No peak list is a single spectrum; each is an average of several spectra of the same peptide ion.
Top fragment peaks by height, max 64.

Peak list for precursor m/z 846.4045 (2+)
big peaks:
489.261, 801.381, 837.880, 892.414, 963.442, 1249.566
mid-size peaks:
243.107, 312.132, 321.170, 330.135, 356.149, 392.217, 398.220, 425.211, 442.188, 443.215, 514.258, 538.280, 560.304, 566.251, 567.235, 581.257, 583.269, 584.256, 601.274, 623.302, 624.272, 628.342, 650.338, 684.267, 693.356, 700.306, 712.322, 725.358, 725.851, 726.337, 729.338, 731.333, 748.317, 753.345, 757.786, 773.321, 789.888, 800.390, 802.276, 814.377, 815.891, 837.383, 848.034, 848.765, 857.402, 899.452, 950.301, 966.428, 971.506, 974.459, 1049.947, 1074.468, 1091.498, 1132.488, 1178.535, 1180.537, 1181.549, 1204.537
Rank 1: NQSLASQAGQM[Oxidation]APASSK
Estimated confidence: very strong, 99%
Could also be: none found
Modified residues: oxidation on M11
Monoisotopic mass: 1690.7944 Da
Matched intensity: 63%
Peak annotations: 321.17 y3, 392.22 y4, 489.26 y5, 560.30 y6, 892.41 y9, 963.44 y10, 1091.50 y11, 1178.54 y12, 1249.57 y13, 725.36 y15(2+), 243.11 b2, 330.14 b3, 443.22 b4, 514.26 b5, 601.27 b6, 729.34 b7, 800.39 b8, 857.40 b9, 1132.49 b11, 899.45 y10-CH4SO, 1074.47 y11-NH3, 581.26 y12-NH3(2+), 693.36 y15-CH4SO(2+), 312.13 b3-H2O, 425.21 b4-H2O, 583.27 b6-H2O, 584.26 b6-NH3, 712.32 b7-NH3, 837.38 prec-H2O(2+), 837.88 prec-NH3(2+), 725.85 y15(2+) isotope

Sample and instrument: The sample was obtained from Zea mays. Precursors were fragmented using CID.